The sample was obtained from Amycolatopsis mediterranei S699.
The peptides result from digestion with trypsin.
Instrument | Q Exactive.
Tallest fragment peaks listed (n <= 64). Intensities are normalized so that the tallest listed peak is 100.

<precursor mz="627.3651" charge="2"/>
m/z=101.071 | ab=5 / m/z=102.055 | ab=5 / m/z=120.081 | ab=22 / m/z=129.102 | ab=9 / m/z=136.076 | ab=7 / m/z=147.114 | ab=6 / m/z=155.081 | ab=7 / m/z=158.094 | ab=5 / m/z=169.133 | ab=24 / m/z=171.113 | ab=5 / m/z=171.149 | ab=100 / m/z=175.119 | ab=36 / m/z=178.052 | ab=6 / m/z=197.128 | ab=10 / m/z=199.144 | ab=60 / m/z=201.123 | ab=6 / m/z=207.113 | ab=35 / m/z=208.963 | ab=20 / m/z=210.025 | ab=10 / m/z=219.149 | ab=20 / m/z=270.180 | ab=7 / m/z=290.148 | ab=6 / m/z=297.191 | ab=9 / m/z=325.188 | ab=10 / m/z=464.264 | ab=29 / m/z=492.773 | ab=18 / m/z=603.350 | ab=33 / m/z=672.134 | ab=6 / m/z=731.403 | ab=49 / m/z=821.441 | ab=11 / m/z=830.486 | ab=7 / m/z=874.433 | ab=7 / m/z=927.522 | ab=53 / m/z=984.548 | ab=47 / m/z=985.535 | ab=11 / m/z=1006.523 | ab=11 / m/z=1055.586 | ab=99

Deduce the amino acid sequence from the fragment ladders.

For precursor m/z 627.3651 and charge 2+: neutral mass 1252.716 Da.

y-ion ladder, read starting at the C-terminus, from H2O plus a proton (19.018):
y1 175.119: +156.101 = R
y2 290.148: +115.029 = D
y 603.350: +313.202 = a gap (residues unknown)
y 731.403: +128.053 = Q
y 830.486: +99.083 = V
y 927.522: +97.036 = P
y 984.548: +57.026 = G
y 1055.586: +71.038 = A
Last y ion to whole peptide (MH+): 198.14 = a mass that would fit V + V

b-ion series, N-terminus onward, starting at 1.007 (a proton):
b2 199.144: +198.137 = a mass that would fit V + V
b3 270.180: +71.036 = A

Together the steps give {198.137}AGPVQ{313.202}DR, with each open stretch written as its mass.

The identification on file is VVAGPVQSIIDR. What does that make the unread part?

VV accounts for the 198.137 gap (calc. 198.137).
SII accounts for the 313.202 gap (calc. 313.200).
Peptide mass: 1252.714 Da (calculated).

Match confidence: 0.99
Matched peaks: immonium Q 101.071, GP internal 155.081, y1-NH3 158.094, PV-CO internal 169.133, VA internal 171.113, a2 171.149, y1 175.119, PV internal 197.128, b2 199.144, SI internal 201.123, b3 270.180, y2 290.148, PVQ internal 325.188, y8^2 464.264, y9^2 492.773, y5 603.350, y6 731.403, y7 830.486, y8 927.522, y9 984.548, y10 1055.586